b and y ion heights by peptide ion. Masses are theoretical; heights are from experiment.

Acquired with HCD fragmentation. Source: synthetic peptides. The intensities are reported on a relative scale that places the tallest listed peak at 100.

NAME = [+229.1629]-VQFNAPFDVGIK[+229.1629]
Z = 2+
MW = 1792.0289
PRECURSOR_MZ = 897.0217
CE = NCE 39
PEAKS
329.239  88% (b1)
376.276  100% (y1)
457.297  94% (b2)
489.360  20% (y2)
546.381  75% (y3)
604.366  39% (b3)
645.450  83% (y4)
718.409  90% (b4)
760.477  19% (y5)
789.446  63% (b5)
886.498  2% (b6)
907.545  5% (y6)
1004.598  54% (y7)
1033.567  5% (b7)
1075.635  14% (y8)
1148.594  28% (b8)
1189.678  7% (y9)
1247.662  6% (b9)
1304.684  6% (b10)
1336.746  5% (y10)
1417.768  2% (b11)
1464.805  2% (y11)

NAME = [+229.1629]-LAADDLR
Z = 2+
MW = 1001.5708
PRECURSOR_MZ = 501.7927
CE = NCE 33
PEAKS
175.119  16% (y1)
288.203  100% (y2)
343.254  8% (b1)
403.230  9% (y3)
414.291  6% (b2)
485.328  4% (b3)
600.355  14% (b4)
660.331  4% (y6)
715.382  78% (b5)
828.466  4% (b6)

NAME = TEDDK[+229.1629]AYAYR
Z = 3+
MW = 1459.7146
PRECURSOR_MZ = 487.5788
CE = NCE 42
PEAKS
175.119  100% (y1)
231.098  36% (b2)
338.182  15% (y2)
346.124  4% (b3)
409.219  44% (y3)
500.793  50% (y6++)
558.306  34% (y7++)
572.283  36% (y4)
615.819  65% (y8++)
643.320  42% (y5)
680.341  17% (y9++)
818.409  3% (b5)

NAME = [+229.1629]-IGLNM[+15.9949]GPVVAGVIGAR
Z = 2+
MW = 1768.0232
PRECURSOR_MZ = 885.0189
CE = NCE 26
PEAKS
175.119  41% (y1)
246.156  6% (y2)
303.178  23% (y3)
343.254  100% (b1)
400.276  22% (b2)
416.262  11% (y4)
513.360  50% (b3)
572.352  20% (y6)
627.403  40% (b4)
643.389  26% (y7)
742.457  18% (y8)
774.438  30% (b5)
831.460  29% (b6)
938.578  36% (y10)
995.600  45% (y11)
1027.581  12% (b8)
1126.649  23% (b9)
1142.635  14% (y12)
1197.686  13% (b10)
1254.708  8% (b11)
1256.678  20% (y13)
1353.776  20% (b12)
1369.762  6% (y14)
1426.783  58% (y15)
1466.860  17% (b13)

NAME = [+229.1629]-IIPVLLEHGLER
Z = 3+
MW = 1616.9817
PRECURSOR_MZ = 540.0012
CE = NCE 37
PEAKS
175.119  16% (y1)
304.162  3% (y2)
306.167  39% (y5++)
343.254  21% (b1)
370.688  5% (y6++)
417.246  5% (y3)
427.230  8% (y7++)
456.338  100% (b2)
474.267  51% (y4)
483.772  5% (y8++)
553.391  6% (b3)
572.868  2% (b8++)
581.833  3% (y10++)
601.379  3% (b9++)
611.326  59% (y5)
652.460  86% (b4)
740.369  46% (y6)
765.544  52% (b5)
853.453  37% (y7)
878.628  9% (b6)
966.537  17% (y8)
1007.670  12% (b7)
1065.605  2% (y9)
1162.658  4% (y10)

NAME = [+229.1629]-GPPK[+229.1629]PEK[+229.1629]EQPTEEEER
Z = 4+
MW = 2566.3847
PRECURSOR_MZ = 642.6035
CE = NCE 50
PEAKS
175.119  100% (y1)
287.192  66% (b1)
304.162  54% (y2)
384.244  17% (b2)
419.781  20% (b4++)
433.204  15% (y3)
474.641  2% (b7+++)
517.655  8% (b8+++)
532.829  10% (b6++)
560.341  7% (b9+++)
562.247  23% (y4)
691.289  6% (y5)
792.337  10% (y6)
838.555  3% (b4)
865.426  4% (y12++)
889.390  35% (y7)
1017.448  11% (y8)
1146.491  6% (y9)
1729.844  3% (y12)